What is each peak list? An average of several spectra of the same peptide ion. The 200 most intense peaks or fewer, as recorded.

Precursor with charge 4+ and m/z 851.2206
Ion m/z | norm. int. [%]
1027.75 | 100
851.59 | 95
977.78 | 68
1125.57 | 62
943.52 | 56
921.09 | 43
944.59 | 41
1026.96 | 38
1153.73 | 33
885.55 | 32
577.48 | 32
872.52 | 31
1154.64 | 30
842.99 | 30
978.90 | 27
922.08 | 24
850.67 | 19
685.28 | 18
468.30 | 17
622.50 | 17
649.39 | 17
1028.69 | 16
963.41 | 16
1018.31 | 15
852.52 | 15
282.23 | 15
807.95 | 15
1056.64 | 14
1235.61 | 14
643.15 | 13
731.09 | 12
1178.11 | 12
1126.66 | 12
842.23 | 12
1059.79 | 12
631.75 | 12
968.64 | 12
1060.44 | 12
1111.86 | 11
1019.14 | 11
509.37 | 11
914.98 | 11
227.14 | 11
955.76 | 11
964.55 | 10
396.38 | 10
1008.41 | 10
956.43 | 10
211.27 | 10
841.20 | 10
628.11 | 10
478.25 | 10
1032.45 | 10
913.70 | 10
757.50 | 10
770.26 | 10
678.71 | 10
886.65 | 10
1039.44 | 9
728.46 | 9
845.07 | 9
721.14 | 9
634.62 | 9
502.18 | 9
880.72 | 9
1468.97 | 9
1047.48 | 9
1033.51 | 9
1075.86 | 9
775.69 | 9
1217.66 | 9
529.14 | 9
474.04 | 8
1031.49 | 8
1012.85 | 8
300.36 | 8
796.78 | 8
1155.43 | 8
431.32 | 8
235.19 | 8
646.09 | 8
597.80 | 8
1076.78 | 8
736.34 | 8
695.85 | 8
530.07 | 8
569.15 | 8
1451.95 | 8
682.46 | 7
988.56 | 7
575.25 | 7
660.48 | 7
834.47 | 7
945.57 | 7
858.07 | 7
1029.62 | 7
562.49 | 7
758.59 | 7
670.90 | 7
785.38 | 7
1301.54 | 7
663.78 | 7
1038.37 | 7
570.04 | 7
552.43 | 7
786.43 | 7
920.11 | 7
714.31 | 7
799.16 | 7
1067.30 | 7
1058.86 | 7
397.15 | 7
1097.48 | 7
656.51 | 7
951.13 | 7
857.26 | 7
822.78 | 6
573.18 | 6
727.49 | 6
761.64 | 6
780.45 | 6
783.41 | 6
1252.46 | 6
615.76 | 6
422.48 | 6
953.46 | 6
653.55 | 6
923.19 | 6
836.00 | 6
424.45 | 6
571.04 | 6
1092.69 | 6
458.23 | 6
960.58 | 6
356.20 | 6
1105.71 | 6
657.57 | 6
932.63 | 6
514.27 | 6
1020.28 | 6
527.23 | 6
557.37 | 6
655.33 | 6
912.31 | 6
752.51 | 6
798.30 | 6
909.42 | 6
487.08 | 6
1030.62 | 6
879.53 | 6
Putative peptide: LIEEEAL[Label:13C(6)]KENTQEVHAIVPVPIASYLL[Label:13C(6)]NEK
Certainty: 99%
Other possibilities: none in contention
Modifications: a heavy SILAC label on L7 and a heavy SILAC label on L27
Elemental formula: C141[13C]12H249N37O49
Calculated mass: 3400.8532 Da
Organism: Escherichia coli
Order taken from the database: E4-K8, E9-A16, S24-Y25, L27-K30
Peak identities: 227.14 b2 | 356.20 b3 | 509.37 y4 | 577.48 y10^2 | 622.50 y5 | 685.28 b6 or b18^3 | 872.52 y7 | 885.55 y16^2 or b15^2 | 921.09 b16^2 | 932.63 b8 | 943.52 y8 | 944.59 y8 M+1 | 968.64 b17-H2O^2 | 977.78 b17^2 | 1018.31 b18-H2O^2 | 1026.96 b18^2 | 1056.64 y9 | 1075.86 b19^2 | 1125.57 b20^2 | 1153.73 y10 | 1154.64 y10 M+1 | 1235.61 y22^2

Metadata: The sample derives from Escherichia coli. Fragmentation: HCD. The fragment scans are low resolution (about ±0.5 m/z).